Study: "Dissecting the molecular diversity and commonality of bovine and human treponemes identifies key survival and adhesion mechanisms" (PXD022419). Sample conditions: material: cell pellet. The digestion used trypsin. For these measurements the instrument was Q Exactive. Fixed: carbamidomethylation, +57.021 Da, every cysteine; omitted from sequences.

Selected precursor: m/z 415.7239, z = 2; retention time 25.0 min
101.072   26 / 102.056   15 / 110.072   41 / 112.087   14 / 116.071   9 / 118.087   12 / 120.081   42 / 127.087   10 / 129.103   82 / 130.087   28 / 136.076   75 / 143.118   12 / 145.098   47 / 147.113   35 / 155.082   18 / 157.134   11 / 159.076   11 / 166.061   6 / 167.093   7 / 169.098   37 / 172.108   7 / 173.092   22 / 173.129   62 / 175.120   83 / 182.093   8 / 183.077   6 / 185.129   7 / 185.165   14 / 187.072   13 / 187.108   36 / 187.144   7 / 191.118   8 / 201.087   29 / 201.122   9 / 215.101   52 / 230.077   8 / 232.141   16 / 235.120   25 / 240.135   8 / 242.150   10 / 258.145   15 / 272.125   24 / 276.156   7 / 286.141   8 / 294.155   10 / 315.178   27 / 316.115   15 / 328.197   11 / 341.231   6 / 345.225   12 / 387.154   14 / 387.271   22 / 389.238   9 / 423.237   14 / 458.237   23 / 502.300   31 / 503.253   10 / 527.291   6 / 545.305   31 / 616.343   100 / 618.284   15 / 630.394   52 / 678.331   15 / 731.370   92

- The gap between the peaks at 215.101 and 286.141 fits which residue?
  Spacing 71.040 -> alanine (A), residue mass 71.037.

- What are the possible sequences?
  VDAEAIGR (secure)

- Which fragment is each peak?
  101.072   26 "none" / 102.056   15 "imm E" / 110.072   41 "none" / 112.087   14 "imm R-NH3" / 116.071   9 "none" / 118.087   12 "none" / 120.081   42 "none" / 127.087   10 "none" / 129.103   82 "none" / 130.087   28 "none" / 136.076   75 "none" / 143.118   12 "none" / 145.098   47 "none" / 147.113   35 "none" / 155.082   18 "none" / 157.134   11 "none" / 159.076   11 "none" / 166.061   6 "none" / 167.093   7 "none" / 169.098   37 "none" / 172.108   7 "none" / 173.092   22 "none" / 173.129   62 "none" / 175.120   83 "y1" / 182.093   8 "none" / 183.077   6 "none" / 185.129   7 "none" / 185.165   14 "none" / 187.072   13 "none" / 187.108   36 "a2" / 187.144   7 "none" / 191.118   8 "none" / 201.087   29 "none" / 201.122   9 "none" / 215.101   52 "b2" / 230.077   8 "none" / 232.141   16 "y2" / 235.120   25 "none" / 240.135   8 "none" / 242.150   10 "int(AIG)" / 258.145   15 "a3" / 272.125   24 "int(AEA)" / 276.156   7 "none" / 286.141   8 "b3" / 294.155   10 "none" / 315.178   27 "none" / 316.115   15 "int(DAE)" / 328.197   11 "y3-NH3" / 341.231   6 "none" / 345.225   12 "y3" / 387.154   14 "int(DAEA)" / 387.271   22 "none" / 389.238   9 "none" / 423.237   14 "none" / 458.237   23 "none" / 502.300   31 "none" / 503.253   10 "none" / 527.291   6 "y5-H2O" / 545.305   31 "y5" / 616.343   100 "y6" / 618.284   15 "none" / 630.394   52 "none" / 678.331   15 "none" / 731.370   92 "y7"

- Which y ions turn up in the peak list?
  y1, y2, y3, y5, y6 and y7.

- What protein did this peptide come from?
  Outer membrane protein (HMPREF9195_01346, A0AA87NLU8, Treponema medium), residues 74 to 81.

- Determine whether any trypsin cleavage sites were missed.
  None.